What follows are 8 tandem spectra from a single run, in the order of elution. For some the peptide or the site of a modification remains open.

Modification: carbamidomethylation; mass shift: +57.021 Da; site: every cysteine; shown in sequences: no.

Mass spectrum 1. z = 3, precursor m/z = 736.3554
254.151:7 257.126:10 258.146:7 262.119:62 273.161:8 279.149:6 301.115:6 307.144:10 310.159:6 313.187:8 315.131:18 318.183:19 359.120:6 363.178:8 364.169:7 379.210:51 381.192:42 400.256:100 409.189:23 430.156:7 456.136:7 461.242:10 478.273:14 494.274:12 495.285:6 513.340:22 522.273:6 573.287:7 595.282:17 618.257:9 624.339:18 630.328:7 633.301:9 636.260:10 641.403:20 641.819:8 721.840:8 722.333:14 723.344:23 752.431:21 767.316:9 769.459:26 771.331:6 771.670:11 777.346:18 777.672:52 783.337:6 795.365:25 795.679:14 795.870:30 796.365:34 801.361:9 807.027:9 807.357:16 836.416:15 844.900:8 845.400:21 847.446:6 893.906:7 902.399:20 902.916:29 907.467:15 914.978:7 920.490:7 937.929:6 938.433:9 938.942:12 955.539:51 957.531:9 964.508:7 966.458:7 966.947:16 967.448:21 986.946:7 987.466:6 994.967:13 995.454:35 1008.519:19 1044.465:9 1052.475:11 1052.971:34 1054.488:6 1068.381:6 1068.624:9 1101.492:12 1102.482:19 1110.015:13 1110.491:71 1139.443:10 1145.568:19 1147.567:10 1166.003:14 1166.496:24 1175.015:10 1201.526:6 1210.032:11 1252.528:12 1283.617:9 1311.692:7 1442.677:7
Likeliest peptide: SQYAN[Deamidated]AMEGDALWQQLPVGK (90%); else SQ[Deamidated]YANAMEGDALWQQLPVGK (10%)
Theoretical neutral mass: 2206.0365 Da
Observed mass: 2206.044 Da
Peak assignments (best match): [(254.151, "internal PVG"), (400.256, "y4"), (478.273, "y8^2+"), (513.340, "y5"), (618.257, "b6-H2O"), (636.260, "b6"), (641.403, "y6"), (752.431, "y7-NH3"), (767.316, "b7"), (769.459, "y7"), (955.539, "y8"), (987.466, "y18-H2O^2+"), (1068.381, "b10"), (1068.624, "y9"), (1139.443, "b11"), (1252.528, "b12"), (1311.692, "y12")]

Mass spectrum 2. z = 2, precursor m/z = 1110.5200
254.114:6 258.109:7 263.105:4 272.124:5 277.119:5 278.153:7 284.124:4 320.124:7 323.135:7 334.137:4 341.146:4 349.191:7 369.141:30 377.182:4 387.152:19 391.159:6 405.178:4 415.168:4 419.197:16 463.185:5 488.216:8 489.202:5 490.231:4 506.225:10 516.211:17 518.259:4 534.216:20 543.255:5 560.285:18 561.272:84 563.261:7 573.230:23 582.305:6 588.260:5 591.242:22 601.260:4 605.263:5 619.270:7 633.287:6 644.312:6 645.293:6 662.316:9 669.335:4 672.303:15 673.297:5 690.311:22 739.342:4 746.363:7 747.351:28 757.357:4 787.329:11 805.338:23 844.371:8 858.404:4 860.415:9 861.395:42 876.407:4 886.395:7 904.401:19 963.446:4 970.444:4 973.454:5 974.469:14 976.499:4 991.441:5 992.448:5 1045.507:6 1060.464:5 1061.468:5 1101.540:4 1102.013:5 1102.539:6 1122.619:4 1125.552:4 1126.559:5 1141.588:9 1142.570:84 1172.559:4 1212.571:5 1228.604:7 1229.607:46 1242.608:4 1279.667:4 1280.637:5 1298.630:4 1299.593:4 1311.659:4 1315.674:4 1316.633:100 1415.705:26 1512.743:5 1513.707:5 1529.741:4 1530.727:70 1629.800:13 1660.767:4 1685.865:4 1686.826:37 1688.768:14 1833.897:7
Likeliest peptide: EAADFGVDVSSPAINWPN[Deamidated]AMK (95%)
Theoretical neutral mass: 2219.0205 Da
Observed mass: 2219.025 Da
Peak assignments: [(254.114, "b3-H2O"), (258.109, "internal AAD"), (263.105, "internal DF"), (272.124, "b3"), (278.153, "y2"), (284.124, "internal PN[Deamidated]A"), (320.124, "internal DFG"), (349.191, "y3"), (369.141, "b4-H2O"), (387.152, "b4"), (391.159, "internal ADFG"), (405.178, "internal AADF"), (415.168, "internal PN[Deamidated]AM"), (419.197, "internal DFGV"), (506.225, "a5"), (516.211, "b5-H2O"), (534.216, "b5"), (561.272, "y5"), (573.230, "b6-H2O"), (582.305, "internal PAINW"), (591.242, "b6"), (662.316, "a7"), (672.303, "b7-H2O"), (690.311, "b7"), (747.351, "y6"), (757.357, "y14-NH3^2+"), (787.329, "b8-H2O"), (805.338, "b8"), (844.371, "y7-NH3"), (861.395, "y7"), (876.407, "a9"), (886.395, "b9-H2O"), (904.401, "b9"), (963.446, "a10"), (974.469, "y8"), (991.441, "b10"), (992.448, "b10 isotope"), (1045.507, "y9"), (1060.464, "b11-H2O"), (1061.468, "b11-H2O isotope"), (1102.013, "precursor-NH3^2+"), (1125.552, "y10-NH3"), (1126.559, "y10-NH3 isotope"), (1142.570, "y10"), (1212.571, "y11-NH3"), (1229.607, "y11"), (1298.630, "y12-H2O"), (1316.633, "y12"), (1415.705, "y13"), (1513.707, "y14-NH3"), (1530.727, "y14"), (1629.800, "y15"), (1686.826, "y16"), (1833.897, "y17")]

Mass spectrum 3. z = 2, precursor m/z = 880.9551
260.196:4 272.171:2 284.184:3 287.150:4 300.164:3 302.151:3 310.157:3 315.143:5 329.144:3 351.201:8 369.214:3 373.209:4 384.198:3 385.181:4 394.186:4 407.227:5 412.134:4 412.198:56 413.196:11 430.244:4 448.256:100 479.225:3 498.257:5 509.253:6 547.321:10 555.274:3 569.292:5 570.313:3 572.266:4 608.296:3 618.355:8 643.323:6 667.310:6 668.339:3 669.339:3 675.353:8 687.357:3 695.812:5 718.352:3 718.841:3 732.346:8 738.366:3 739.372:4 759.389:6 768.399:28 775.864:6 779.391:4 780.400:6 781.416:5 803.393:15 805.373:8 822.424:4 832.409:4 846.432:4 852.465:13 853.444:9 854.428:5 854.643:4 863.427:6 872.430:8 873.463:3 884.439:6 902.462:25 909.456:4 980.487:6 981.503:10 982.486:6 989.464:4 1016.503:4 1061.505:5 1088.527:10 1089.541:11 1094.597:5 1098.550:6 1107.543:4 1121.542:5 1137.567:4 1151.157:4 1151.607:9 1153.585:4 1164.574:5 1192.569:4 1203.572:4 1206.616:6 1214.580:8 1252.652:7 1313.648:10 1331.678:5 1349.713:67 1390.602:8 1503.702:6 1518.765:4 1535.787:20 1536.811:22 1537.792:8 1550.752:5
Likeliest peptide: PQWPTGLEAYAVPFGK (99%)
Theoretical neutral mass: 1759.8934 Da
Species: Myxococcus xanthus
Observed mass: 1759.896 Da
Peak assignments: [(287.150, "internal QW-CO"), (302.151, "internal PFG"), (315.143, "internal QW"), (351.201, "y3"), (369.214, "internal PTGL"), (384.198, "a3"), (394.186, "b3-H2O"), (412.198, "b3"), (430.244, "y4-H2O"), (448.256, "y4"), (498.257, "internal PTGLE"), (509.253, "b4"), (547.321, "y5"), (569.292, "internal PTGLEA"), (618.355, "y6"), (667.310, "b6"), (675.353, "y13^2+"), (759.389, "y14-H2O^2+"), (768.399, "y14^2+"), (780.400, "b7"), (781.416, "y7"), (852.465, "y8"), (872.430, "precursor-NH3^2+"), (909.456, "b8"), (980.487, "b9"), (981.503, "y9"), (1094.597, "y10"), (1151.607, "y11"), (1214.580, "b11"), (1252.652, "y12"), (1313.648, "b12"), (1331.678, "y13-H2O"), (1349.713, "y13"), (1518.765, "y14-NH3"), (1535.787, "y14")]

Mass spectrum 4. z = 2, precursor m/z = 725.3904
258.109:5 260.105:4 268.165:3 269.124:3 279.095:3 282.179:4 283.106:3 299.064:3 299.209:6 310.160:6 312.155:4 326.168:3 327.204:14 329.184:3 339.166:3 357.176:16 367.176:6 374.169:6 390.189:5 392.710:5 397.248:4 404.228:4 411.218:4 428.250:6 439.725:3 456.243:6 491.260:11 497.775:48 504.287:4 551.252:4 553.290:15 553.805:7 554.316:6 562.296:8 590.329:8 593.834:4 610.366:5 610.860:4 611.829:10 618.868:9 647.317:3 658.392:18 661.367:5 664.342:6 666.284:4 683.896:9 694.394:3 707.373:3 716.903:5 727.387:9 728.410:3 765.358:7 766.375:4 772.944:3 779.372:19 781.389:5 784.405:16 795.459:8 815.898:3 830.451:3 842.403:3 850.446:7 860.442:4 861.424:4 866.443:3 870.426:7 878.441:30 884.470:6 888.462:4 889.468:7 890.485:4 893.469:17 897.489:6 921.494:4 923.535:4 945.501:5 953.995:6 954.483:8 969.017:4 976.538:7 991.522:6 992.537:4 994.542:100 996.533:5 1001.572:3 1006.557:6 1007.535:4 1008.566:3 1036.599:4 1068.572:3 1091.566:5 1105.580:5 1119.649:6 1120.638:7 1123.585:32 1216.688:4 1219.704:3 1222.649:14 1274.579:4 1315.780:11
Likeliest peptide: GAVVEPLGHVSAASR (99%)
Theoretical neutral mass: 1448.7736 Da
Observed mass: 1448.766 Da
Peak assignments: [(268.165, "internal PLG"), (299.209, "a4"), (327.204, "b4"), (329.184, "internal VSAA"), (392.710, "y8^2+"), (404.228, "y4"), (428.250, "a5"), (456.243, "b5"), (491.260, "y5"), (497.775, "y10^2+"), (553.290, "b6"), (562.296, "y11^2+"), (590.329, "y6"), (611.829, "y12^2+"), (661.367, "y13^2+"), (727.387, "y7"), (784.405, "y8"), (897.489, "y9"), (976.538, "y10-H2O"), (994.542, "y10"), (1105.580, "y11-H2O"), (1123.585, "y11"), (1222.649, "y12")]

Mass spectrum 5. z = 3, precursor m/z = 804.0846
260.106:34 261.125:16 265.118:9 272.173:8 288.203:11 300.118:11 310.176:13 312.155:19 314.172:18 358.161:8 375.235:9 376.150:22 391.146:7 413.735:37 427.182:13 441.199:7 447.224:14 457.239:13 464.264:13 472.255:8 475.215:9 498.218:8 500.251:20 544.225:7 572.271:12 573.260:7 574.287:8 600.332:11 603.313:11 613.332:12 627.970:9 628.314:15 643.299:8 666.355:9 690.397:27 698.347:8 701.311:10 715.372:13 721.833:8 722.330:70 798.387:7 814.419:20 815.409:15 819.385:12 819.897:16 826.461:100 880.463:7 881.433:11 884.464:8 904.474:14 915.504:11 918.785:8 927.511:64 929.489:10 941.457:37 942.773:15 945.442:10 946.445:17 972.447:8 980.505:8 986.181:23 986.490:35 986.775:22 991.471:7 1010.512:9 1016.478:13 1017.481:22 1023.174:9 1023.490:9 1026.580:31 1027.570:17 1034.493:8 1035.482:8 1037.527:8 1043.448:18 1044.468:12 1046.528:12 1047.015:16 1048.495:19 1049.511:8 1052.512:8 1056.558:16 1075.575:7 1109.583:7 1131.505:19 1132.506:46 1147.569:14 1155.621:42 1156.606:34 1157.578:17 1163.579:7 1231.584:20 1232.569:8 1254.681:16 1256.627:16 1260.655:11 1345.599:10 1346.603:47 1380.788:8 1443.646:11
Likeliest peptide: ALEWIADDELVEVTPK[Biotin]SIR (90%)
Theoretical neutral mass: 2409.2250 Da
Observed mass: 2409.232 Da
Peak assignments: [(288.203, "y2"), (314.172, "b3"), (358.161, "internal DEL"), (375.235, "y3"), (413.735, "y5^2+"), (464.264, "y6^2+"), (472.255, "a4"), (500.251, "b4"), (613.332, "b5"), (666.355, "b6-H2O"), (826.461, "y5"), (927.511, "y6"), (1026.580, "y7"), (1155.621, "y8"), (1254.681, "y9")]

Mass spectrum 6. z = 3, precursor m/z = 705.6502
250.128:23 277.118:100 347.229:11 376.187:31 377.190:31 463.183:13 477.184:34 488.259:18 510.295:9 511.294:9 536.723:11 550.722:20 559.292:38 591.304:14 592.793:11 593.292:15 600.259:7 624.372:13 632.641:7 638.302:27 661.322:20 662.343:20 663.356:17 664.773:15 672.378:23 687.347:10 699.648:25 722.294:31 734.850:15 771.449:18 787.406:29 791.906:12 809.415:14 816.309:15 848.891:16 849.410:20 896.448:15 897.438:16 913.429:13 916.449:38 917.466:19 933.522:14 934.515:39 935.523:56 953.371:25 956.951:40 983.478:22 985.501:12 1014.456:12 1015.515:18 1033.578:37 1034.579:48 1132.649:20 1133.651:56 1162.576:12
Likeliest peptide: SDSEDLFHFVEDIANQAR with a sodium ion in place of a proton (+21.982 Da) (unlocalised) (90%)
Species: Myxococcus xanthus
Observed mass: 2113.929 Da
Peak assignments: [(376.187, "internal FVE"), (477.184, "b8^2+"), (488.259, "y4"), (550.722, "b9^2+"), (559.292, "y5"), (600.259, "b10^2+"), (638.302, "y16^3+"), (664.773, "b11^2+"), (672.378, "y6"), (699.648, "precursor-H2O^3+"), (722.294, "b12^2+"), (787.406, "y7"), (816.309, "b7"), (848.891, "y14^2+"), (913.429, "y15^2+"), (916.449, "y8"), (953.371, "b8"), (956.951, "y16^2+"), (1014.456, "y17^2+"), (1015.515, "y9"), (1162.576, "y10")]

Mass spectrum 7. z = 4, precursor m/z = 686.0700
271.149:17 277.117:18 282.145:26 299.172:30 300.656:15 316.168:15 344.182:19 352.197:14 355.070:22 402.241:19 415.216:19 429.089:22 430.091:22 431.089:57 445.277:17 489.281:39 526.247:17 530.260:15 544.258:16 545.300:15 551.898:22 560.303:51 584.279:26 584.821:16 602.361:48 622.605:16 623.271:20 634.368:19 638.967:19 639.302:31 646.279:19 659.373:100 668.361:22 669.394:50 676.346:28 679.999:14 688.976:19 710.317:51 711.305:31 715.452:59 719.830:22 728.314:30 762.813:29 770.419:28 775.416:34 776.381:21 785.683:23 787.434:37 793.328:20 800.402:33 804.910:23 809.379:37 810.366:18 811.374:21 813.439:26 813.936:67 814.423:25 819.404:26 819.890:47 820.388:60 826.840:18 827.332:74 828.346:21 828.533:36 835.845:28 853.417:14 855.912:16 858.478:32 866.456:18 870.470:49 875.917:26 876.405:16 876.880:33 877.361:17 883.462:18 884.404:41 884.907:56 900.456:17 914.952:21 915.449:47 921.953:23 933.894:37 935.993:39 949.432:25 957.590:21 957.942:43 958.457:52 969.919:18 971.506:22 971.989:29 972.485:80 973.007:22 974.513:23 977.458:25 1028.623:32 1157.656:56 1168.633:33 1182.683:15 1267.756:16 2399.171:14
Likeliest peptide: QGLAQDDVFESIEAEVNAQVDQAVK plus a calcium ion in place of two protons (+37.947 Da), site not determined (90%)
Species: Myxococcus xanthus
Observed mass: 2740.251 Da
Peak assignments: [(282.145, "b3-NH3"), (299.172, "b3"), (352.197, "b4-H2O"), (445.277, "y4"), (560.303, "y5"), (659.373, "y6"), (710.317, "b7-H2O"), (711.305, "b7-NH3"), (719.830, "y13^2+"), (728.314, "b7"), (776.381, "y14^2+"), (787.434, "y7"), (809.379, "b8-H2O"), (810.366, "b8-NH3"), (811.374, "y15-NH3^2+"), (819.890, "y15^2+"), (820.388, "y15^2+ isotope"), (858.478, "y8"), (884.404, "y16^2+"), (884.907, "y16^2+ isotope"), (949.432, "y17-NH3^2+"), (957.942, "y17^2+")]

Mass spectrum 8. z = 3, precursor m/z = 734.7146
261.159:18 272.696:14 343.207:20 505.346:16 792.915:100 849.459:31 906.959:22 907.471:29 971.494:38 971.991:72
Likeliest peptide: FLEDLPPEVIEVVELDAPR with a sodium ion in place of a proton (+21.982 Da) (unlocalised) (40%)
Observed mass: 2201.122 Da
Peak assignments: [(261.159, "b2"), (343.207, "y3"), (792.915, "y14^2+"), (849.459, "y15^2+"), (906.959, "y16^2+"), (971.494, "y17^2+"), (971.991, "y17^2+ isotope")]

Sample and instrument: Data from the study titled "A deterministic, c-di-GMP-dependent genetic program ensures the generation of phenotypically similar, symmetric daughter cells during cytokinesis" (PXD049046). The sample was sourced from Myxococcus xanthus. Sample details: material: cells; treatment: biotin 100 µM and cephalexin 35 µg/ml; time: 4 h; medium: 1% CTT liquid medium; extract: streptavidin enrichment of biotinylated proteins, on-bead tryptic digest. Proteins were subjected to digestion with trypsin. Spectra from Orbitrap Exploris 480, fragmentation method HCD.